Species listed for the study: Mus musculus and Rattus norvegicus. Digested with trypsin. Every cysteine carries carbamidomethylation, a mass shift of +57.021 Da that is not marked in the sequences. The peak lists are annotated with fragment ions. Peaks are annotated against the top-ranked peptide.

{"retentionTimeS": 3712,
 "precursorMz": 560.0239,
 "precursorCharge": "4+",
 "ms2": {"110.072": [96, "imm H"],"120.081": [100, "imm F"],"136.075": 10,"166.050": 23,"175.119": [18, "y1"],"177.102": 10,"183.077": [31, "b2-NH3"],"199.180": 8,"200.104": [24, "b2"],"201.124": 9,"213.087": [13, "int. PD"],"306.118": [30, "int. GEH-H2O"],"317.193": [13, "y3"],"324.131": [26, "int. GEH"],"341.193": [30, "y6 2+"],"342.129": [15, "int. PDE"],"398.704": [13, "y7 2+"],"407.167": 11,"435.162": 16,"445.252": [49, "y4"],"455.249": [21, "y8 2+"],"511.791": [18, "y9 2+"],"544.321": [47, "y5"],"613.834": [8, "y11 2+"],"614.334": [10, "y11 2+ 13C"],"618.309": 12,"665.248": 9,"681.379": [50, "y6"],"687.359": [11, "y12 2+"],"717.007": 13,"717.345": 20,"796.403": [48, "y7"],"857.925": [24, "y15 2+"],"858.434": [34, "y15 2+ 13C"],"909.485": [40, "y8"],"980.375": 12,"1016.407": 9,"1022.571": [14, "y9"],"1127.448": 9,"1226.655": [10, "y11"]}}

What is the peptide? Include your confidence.
AQGEHPDEFGFLLDHVQAAR - 99%

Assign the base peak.
Peak at m/z 120.081, assigned imm F: the immonium ion of phenylalanine.